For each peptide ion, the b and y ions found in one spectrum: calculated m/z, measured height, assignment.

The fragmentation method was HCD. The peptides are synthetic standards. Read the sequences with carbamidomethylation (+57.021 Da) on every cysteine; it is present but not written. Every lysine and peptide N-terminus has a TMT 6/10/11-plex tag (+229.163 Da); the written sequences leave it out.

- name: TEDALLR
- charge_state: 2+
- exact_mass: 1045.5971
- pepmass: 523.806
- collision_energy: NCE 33
|#|ProductMz|INTENSITY|annotation|
|-----|-----|-----|-----|
|1|175.12|90.0|y1|
|2|288.20|5.0|y2|
|3|331.22|8.0|b1|
|4|401.29|2.0|y3|
|5|460.26|12.0|b2|
|6|472.32|100.0|y4|
|7|575.29|95.0|b3|
|8|587.35|10.0|y5|
|9|646.32|38.0|b4|
|10|716.39|6.0|y6|
|11|759.41|56.0|b5|
|12|872.49|23.0|b6|

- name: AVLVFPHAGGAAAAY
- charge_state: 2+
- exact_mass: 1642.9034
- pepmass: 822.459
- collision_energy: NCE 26
|#|ProductMz|INTENSITY|annotation|
|-----|-----|-----|-----|
|1|182.08|1.0|y1|
|2|253.12|2.0|y2|
|3|301.21|4.0|b1|
|4|400.28|4.0|b2|
|5|497.31|14.0|b7^2|
|6|513.36|6.0|b3|
|7|532.83|15.0|b8^2|
|8|561.34|7.0|b9^2|
|9|580.27|3.0|y7|
|10|589.85|21.0|b10^2|
|11|612.43|15.0|b4|
|12|625.37|52.0|b11^2|
|13|651.31|3.0|y8|
|14|660.88|79.0|b12^2|
|15|696.40|100.0|b13^2|
|16|731.92|86.0|b14^2|
|17|759.50|22.0|b5|
|18|788.37|1.0|y9|
|19|885.42|8.0|y10|
|20|993.61|8.0|b7|
|21|1032.49|3.0|y11|
|22|1064.65|3.0|b8|

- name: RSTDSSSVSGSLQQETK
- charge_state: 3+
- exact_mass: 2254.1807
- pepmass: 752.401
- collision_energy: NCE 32
|#|ProductMz|INTENSITY|annotation|
|-----|-----|-----|-----|
|1|239.17|3.0|y2^2|
|2|345.19|42.0|b4^2|
|3|367.72|3.0|y4^2|
|4|376.28|35.0|y1|
|5|388.71|2.0|b5^2|
|6|431.75|6.0|y5^2|
|7|432.22|3.0|b6^2|
|8|475.74|24.0|b7^2|
|9|477.32|80.0|y2|
|10|488.29|3.0|y6^2|
|11|525.27|20.0|b8^2|
|12|568.79|27.0|b9^2|
|13|597.30|23.0|b10^2|
|14|603.83|3.0|y9^2|
|15|606.37|75.0|y3|
|16|640.82|92.0|b11^2|
|17|689.38|17.0|b4|
|18|697.36|50.0|b12^2|
|19|734.42|91.0|y4|
|20|740.40|7.0|y12^2|
|21|761.39|100.0|b13^2|
|22|825.42|42.0|b14^2|
|23|862.48|45.0|y5|
|24|889.94|39.0|b15^2|
|25|940.46|6.0|b16^2|
|26|950.47|6.0|b7|
|27|975.57|11.0|y6|
|28|1049.54|18.0|b8|
|29|1062.60|5.0|y7|
|30|1119.62|7.0|y8|
|31|1136.57|7.0|b9|
|32|1193.60|6.0|b10|
|33|1206.65|11.0|y9|
|34|1280.63|8.0|b11|
|35|1393.71|13.0|b12|
|36|1521.77|3.0|b13|
|37|1566.82|3.0|y13|

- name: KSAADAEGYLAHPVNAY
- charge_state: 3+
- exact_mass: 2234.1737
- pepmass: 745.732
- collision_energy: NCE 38
|#|ProductMz|INTENSITY|annotation|
|-----|-----|-----|-----|
|1|182.08|5.0|y1|
|2|253.12|4.0|y2|
|3|294.22|3.0|b1^2|
|4|337.73|4.0|b2^2|
|5|367.16|5.0|y3|
|6|373.25|6.0|b3^2|
|7|408.77|5.0|b4^2|
|8|466.28|64.0|b5^2|
|9|501.80|13.0|b6^2|
|10|563.28|9.0|y5|
|11|566.32|26.0|b7^2|
|12|587.43|5.0|b1|
|13|594.83|100.0|b8^2|
|14|674.46|1.0|b2|
|15|676.37|98.0|b9^2|
|16|700.34|1.0|y6|
|17|732.91|48.0|b10^2|
|18|768.43|32.0|b11^2|
|19|816.53|1.0|b4|
|20|836.96|2.0|b12^2|
|21|931.56|7.0|b5|
|22|1002.60|2.0|b6|
|23|1131.64|3.0|b7|
|24|1188.66|7.0|b8|
|25|1351.73|5.0|b9|
|26|1464.81|2.0|b10|
|27|1535.85|2.0|b11|

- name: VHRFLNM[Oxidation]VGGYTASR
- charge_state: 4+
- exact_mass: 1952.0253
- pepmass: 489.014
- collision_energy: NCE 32
|#|ProductMz|INTENSITY|annotation|
|-----|-----|-----|-----|
|1|175.12|22.0|y1|
|2|217.62|3.0|y4^2|
|3|262.15|8.0|y2|
|4|299.15|2.0|y5^2|
|5|311.70|2.0|b3^2|
|6|329.24|4.0|b1|
|7|332.87|23.0|b6^3|
|8|333.19|22.0|y3|
|9|381.88|39.0|b7^3|
|10|434.24|41.0|y4|
|11|441.78|5.0|b5^2|
|12|498.80|100.0|b6^2|
|13|572.32|73.0|b7^2|
|14|597.30|10.0|y5|
|15|621.85|9.0|b8^2|
|16|650.36|10.0|b9^2|
|17|654.32|26.0|y6|
|18|678.87|28.0|b10^2|
|19|711.34|48.0|y7|
|20|760.41|8.0|b11^2|
|21|810.41|2.0|y8|

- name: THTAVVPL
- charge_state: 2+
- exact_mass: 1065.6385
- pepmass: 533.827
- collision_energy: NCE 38
|#|ProductMz|INTENSITY|annotation|
|-----|-----|-----|-----|
|1|229.15|100.0|y2|
|2|320.68|52.0|b4^2|
|3|328.22|3.0|y3|
|4|331.22|3.0|b1|
|5|370.22|20.0|b5^2|
|6|468.28|8.0|b2|
|7|569.32|8.0|b3|
|8|640.36|35.0|b4|
|9|739.43|46.0|b5|
|10|838.50|17.0|b6|

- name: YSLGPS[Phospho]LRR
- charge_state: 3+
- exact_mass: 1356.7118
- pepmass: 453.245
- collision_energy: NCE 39
|#|ProductMz|INTENSITY|annotation|
|-----|-----|-----|-----|
|1|166.11|2.0|y2^2|
|2|175.12|42.0|y1|
|3|222.66|9.0|y3^2|
|4|331.22|2.0|y2|
|5|393.23|32.0|b1|
|6|444.30|1.0|y3|
|7|480.27|100.0|b2|
|8|593.35|35.0|b3|
|9|650.37|47.0|b4|

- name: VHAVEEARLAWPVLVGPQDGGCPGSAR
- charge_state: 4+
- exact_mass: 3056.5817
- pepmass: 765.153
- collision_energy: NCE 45
|#|ProductMz|INTENSITY|annotation|
|-----|-----|-----|-----|
|1|175.12|43.0|y1|
|2|233.65|10.0|b2^2|
|3|244.13|6.0|y5^2|
|4|246.16|8.0|y2|
|5|269.17|10.0|b3^2|
|6|318.71|4.0|b4^2|
|7|329.24|59.0|b1|
|8|333.19|6.0|y3|
|9|390.21|11.0|y4|
|10|435.92|4.0|b10^3|
|11|447.75|7.0|b6^2|
|12|466.30|42.0|b2|
|13|483.27|5.0|b7^2|
|14|487.26|69.0|y5|
|15|497.95|2.0|b11^3|
|16|537.33|28.0|b3|
|17|551.24|4.0|y11^2|
|18|561.32|24.0|b8^2|
|19|617.86|11.0|b9^2|
|20|636.40|13.0|b4|
|21|647.29|11.0|y6|
|22|653.38|53.0|b10^2|
|23|704.31|14.0|y7|
|24|746.42|57.0|b11^2|
|25|761.34|100.0|y8|
|26|765.45|32.0|b5|
|27|794.94|37.0|b12^2|
|28|844.48|30.0|b13^2|
|29|876.36|52.0|y9|
|30|894.49|14.0|b6|
|31|901.02|6.0|b14^2|
|32|965.53|7.0|b7|
|33|1004.42|18.0|y10|
|34|1101.47|15.0|y11|
|35|1121.63|4.0|b8|
|36|1158.50|19.0|y12|
|37|1234.71|2.0|b9|
|38|1257.56|5.0|y13|
|39|1305.75|7.0|b10|
|40|1491.83|3.0|b11|

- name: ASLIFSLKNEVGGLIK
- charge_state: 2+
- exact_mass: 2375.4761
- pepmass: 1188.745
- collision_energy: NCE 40
|#|ProductMz|INTENSITY|annotation|
|-----|-----|-----|-----|
|1|301.21|28.0|b1|
|2|376.28|93.0|y1|
|3|388.24|77.0|b2|
|4|489.36|37.0|y2|
|5|501.32|100.0|b3|
|6|602.44|11.0|y3|
|7|614.41|83.0|b4|
|8|659.47|11.0|y4|
|9|716.49|44.0|y5|
|10|761.48|44.0|b5|
|11|781.47|10.0|b10^2|
|12|808.51|8.0|y11^2|
|13|815.56|22.0|y6|
|14|831.01|5.0|b11^2|
|15|848.51|38.0|b6|
|16|859.52|7.0|b12^2|
|17|882.05|12.0|y12^2|
|18|888.03|18.0|b13^2|
|19|944.60|24.0|y7|
|20|961.59|7.0|b7|
|21|1001.11|6.0|b15^2|
|22|1058.64|17.0|y8|
|23|1318.85|11.0|b8|
|24|1415.90|7.0|y9|
|25|1432.89|13.0|b9|
|26|1561.94|12.0|b10|
|27|1763.08|6.0|y12|

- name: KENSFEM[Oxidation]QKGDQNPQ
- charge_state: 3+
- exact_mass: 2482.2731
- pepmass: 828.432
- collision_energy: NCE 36
|#|ProductMz|INTENSITY|annotation|
|-----|-----|-----|-----|
|1|147.08|23.0|y1|
|2|244.13|100.0|y2|
|3|294.22|1.0|b1^2|
|4|358.17|4.0|y3|
|5|358.74|6.0|b2^2|
|6|415.76|6.0|b3^2|
|7|459.28|8.0|b4^2|
|8|532.81|7.0|b5^2|
|9|587.43|4.0|b1|
|10|597.33|13.0|b6^2|
|11|670.85|1.0|b7^2|
|12|830.51|2.0|b3|
|13|917.55|1.0|b4|
|14|999.53|3.0|b11^2|
|15|1015.54|1.0|y7|
|16|1063.56|1.0|b12^2|
|17|1064.61|1.0|b5|
|18|1120.58|4.0|b13^2|
|19|1193.66|2.0|b6|